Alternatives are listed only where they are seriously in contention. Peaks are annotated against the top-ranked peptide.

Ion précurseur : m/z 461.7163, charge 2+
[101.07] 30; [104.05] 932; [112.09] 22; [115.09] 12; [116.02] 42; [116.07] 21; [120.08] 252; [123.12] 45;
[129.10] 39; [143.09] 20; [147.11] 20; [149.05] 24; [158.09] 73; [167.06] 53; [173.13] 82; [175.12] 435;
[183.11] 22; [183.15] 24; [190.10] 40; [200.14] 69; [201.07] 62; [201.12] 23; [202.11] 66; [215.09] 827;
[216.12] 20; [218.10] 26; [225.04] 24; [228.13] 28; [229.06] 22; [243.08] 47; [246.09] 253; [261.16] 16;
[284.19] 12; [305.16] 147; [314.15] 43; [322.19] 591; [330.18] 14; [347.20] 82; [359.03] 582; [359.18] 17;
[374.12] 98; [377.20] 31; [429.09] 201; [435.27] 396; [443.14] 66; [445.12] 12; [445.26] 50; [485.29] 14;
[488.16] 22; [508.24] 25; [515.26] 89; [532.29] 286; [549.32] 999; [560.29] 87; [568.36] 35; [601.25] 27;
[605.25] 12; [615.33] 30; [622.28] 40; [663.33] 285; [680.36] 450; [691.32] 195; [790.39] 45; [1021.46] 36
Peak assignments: 549.32 y4 | 104.05 Imm-M | 215.09 a2 | 322.19 y2 | 680.36 y5 | 175.12 y1 | 435.27 y3 | 532.29 y4-NH3 | 663.33 y5-NH3 | 246.09 internal MN | 120.08 Imm-F | 305.16 y2-NH3 | 374.12 b3 | 158.09 y1-NH3 | 200.14 internal NI-CO | 243.08 b2 | 116.02 a1 | 228.13 internal NI | 601.25 b5 | 218.10 internal MN-CO | 488.16 b4 | 112.09 Imm-R-NH3 | 359.18 internal MNI
Potential peptides:
* C(pyrocam)VMNIFR - likely
Neutral mass: 921.418 Da

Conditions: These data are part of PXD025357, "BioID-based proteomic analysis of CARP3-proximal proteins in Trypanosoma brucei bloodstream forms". Species: Trypanosoma brucei. Sample details: material: cells; time: bloodstream form. Enzyme used for proteolysis: trypsin. Instrument used: Q Exactive. Processing: isotope clusters collapsed and converted to charge 1; other peaks left as measured.